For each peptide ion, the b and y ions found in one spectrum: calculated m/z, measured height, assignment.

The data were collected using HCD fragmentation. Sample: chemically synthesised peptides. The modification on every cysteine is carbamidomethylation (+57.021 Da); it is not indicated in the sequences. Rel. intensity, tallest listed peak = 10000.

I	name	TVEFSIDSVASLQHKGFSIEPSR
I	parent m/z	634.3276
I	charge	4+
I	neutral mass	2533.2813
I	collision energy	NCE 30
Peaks
175.119[1025] (y1)
201.123[10000] (b2)
330.166[1794] (b3)
359.204[2307] (y3)
477.234[513] (b4)
488.246[1025] (y4)
510.777[513] (y9(2+))
519.611[513] (y14(3+))
567.293[513] (b16(3+))
601.330[513] (y5)
619.987[1538] (y17(3+))
643.336[513] (y11(2+))
657.681[1025] (y18(3+))
686.692[1794] (y19(3+))
688.362[1538] (y6)
699.878[513] (y12(2+))
735.715[1538] (y20(3+))
743.394[3333] (y13(2+))
758.386[256] (b21(3+))
778.729[1282] (y21(3+))
778.913[7178] (y14(2+))
821.925[513] (b15(2+))
828.447[2563] (y15(2+))
835.431[513] (y7)
871.963[3845] (y16(2+))
892.452[2051] (y8)
929.476[7949] (y17(2+))
986.018[2051] (y18(2+))
1020.547[1025] (y9)
1029.534[3589] (y19(2+))
1157.606[513] (y10)
END

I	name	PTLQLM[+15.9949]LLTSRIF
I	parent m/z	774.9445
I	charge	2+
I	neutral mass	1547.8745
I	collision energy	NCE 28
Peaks
166.086[2727] (y1)
199.108[3635] (b2)
279.170[909] (y2)
312.192[1818] (b3)
435.271[1818] (y3)
440.250[5454] (b4)
522.303[3635] (y4)
553.334[2727] (b5)
619.352[909] (y10(2+))
623.351[7729] (y5)
635.863[8184] (b11(2+))
675.894[1818] (y11(2+))
692.405[10000] (b12(2+))
700.370[1364] (b6)
736.435[4546] (y6)
813.454[1818] (b7)
849.519[4546] (y7)
926.538[2273] (b8)
996.555[5908] (y8)
1109.639[6816] (y9)
1237.697[4546] (y10)
1350.781[2273] (y11)
1451.829[909] (y12)
END

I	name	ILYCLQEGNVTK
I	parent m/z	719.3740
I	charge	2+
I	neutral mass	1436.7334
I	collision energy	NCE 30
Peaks
147.113[2000] (y1)
227.175[10000] (b2)
248.160[3999] (y2)
347.229[1200] (y3)
390.239[1700] (b3)
461.272[900] (y4)
518.293[3999] (y5)
524.758[1700] (y9(2+))
550.269[1300] (b4)
606.290[2900] (y10(2+))
647.336[4900] (y6)
662.832[600] (y11(2+))
663.353[800] (b5)
775.394[5000] (y7)
791.412[200] (b6)
888.479[8398] (y8)
1048.509[8301] (y9)
1190.587[700] (b10)
1211.573[9902] (y10)
1324.657[1100] (y11)
END

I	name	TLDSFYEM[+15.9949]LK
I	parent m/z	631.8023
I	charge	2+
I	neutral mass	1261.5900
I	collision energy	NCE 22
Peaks
147.113[300] (y1)
215.139[5898] (b2)
260.197[200] (y2)
330.166[2100] (b3)
407.232[400] (y3)
417.198[800] (b4)
524.736[300] (y8(2+))
536.275[1200] (y4)
564.266[400] (b5)
581.278[400] (y9(2+))
699.338[2700] (y5)
727.330[200] (b6)
846.407[1500] (y6)
933.439[2400] (y7)
1048.466[10000] (y8)
1161.550[100] (y9)
END

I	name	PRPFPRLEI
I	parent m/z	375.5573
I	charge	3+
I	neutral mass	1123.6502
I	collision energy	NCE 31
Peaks
127.584[200] (b2(2+))
132.102[2600] (y1)
249.645[800] (b4(2+))
254.161[9702] (b2)
351.214[600] (b3)
374.229[200] (y3)
376.222[10000] (b6(2+))
432.764[1300] (b7(2+))
497.285[7598] (b8(2+))
498.282[4500] (b4)
514.306[1899] (y8(2+))
530.330[1300] (y4)
627.382[5200] (y5)
774.451[400] (y6)
871.504[400] (y7)
END

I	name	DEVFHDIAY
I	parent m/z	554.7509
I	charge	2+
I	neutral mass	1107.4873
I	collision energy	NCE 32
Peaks
182.081[10000] (y1)
245.077[3601] (b2)
253.118[2100] (y2)
344.145[1000] (b3)
372.153[600] (b6(2+))
491.214[100] (b4)
618.288[400] (y5)
628.273[1400] (b5)
743.299[8198] (b6)
765.357[300] (y6)
856.384[3701] (b7)
864.425[400] (y7)
927.421[2300] (b8)
END

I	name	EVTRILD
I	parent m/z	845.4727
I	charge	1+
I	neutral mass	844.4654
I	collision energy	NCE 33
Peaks
229.118[2800] (b2)
247.129[500] (y2)
330.166[600] (b3)
486.267[8501] (b4)
516.314[1000] (y4)
599.351[4099] (b5)
617.362[800] (y5)
712.435[10000] (b6)
716.430[3201] (y6)
END

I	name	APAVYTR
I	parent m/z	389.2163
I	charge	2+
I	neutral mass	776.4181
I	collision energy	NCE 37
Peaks
169.097[4600] (b2)
175.119[2800] (y1)
240.134[600] (b3)
276.167[800] (y2)
353.698[400] (y6(2+))
439.230[3000] (y3)
538.298[4900] (y4)
609.336[10000] (y5)
706.388[800] (y6)
END

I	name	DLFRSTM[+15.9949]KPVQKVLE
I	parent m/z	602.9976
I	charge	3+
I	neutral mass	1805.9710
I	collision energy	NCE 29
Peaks
148.060[10000] (y1)
229.118[2651] (b2)
261.145[7471] (y2)
360.213[361] (y3)
376.187[361] (b3)
406.747[8916] (y7(2+))
434.205[241] (b7(2+))
470.795[844] (y8(2+))
488.308[1205] (y4)
498.253[1205] (b8(2+))
532.288[964] (b4)
544.313[482] (y9(2+))
546.779[964] (b9(2+))
596.313[964] (b10(2+))
616.366[1205] (y5)
619.320[482] (b5)
715.435[1085] (y6)
716.403[2048] (y12(2+))
720.367[1927] (b6)
724.390[5059] (b12(2+))
773.924[7227] (b13(2+))
789.937[1326] (y13(2+))
812.488[7349] (y7)
830.466[2771] (b14(2+))
867.403[4939] (b7)
940.583[482] (y8)
995.498[2410] (b8)
END

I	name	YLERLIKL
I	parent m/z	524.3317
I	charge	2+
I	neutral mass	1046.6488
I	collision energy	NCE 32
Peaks
132.102[200] (y1)
260.197[3701] (y2)
373.281[200] (y3)
562.298[3301] (b4)
675.382[7100] (b5)
788.466[10000] (b6)
916.561[500] (b7)
END

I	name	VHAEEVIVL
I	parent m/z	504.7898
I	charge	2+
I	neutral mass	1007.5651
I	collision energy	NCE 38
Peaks
132.102[2900] (y1)
231.170[2500] (y2)
237.135[4399] (b2)
308.172[2600] (b3)
437.214[1801] (b4)
566.257[9199] (b5)
665.325[10000] (b6)
778.409[1500] (b7)
END